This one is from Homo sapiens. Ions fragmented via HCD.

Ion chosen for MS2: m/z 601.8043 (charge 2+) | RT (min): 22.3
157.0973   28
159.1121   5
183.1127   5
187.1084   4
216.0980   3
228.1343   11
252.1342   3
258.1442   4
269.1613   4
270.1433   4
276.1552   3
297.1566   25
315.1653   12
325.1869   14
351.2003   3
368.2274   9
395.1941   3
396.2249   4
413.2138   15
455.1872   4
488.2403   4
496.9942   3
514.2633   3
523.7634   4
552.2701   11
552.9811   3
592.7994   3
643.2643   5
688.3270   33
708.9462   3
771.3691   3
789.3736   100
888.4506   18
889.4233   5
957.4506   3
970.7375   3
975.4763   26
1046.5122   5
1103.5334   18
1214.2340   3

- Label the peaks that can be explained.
  157.0973 (b2); 159.1121 (int(SV-28)); 187.1084 (int(SV)); 216.0980 (int(GAS)); 228.1343 (b3); 258.1442 (y2-18); 276.1552 (y2); 297.1566 (b4-18); 315.1653 (b4); 395.1941 (y7^2); 396.2249 (b5-18); 413.2138 (y3); 455.1872 (int(STHE)); 488.2403 (y9^2); 514.2633 (y4); 523.7634 (y10^2); 552.2701 (y11^2); 592.7994 (p-18^2); 688.3270 (y6); 771.3691 (y7-18); 789.3736 (y7); 888.4506 (y8); 975.4763 (y9); 1046.5122 (y10); 1103.5334 (y11)

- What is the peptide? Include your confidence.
  VGASVTSSTHEK
Confidence: very high
Other possibilities: n/a

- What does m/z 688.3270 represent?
  The peak at m/z 688.3270 is the ion y6, which here means the last 6 residues (SSTHEK), charge 1+.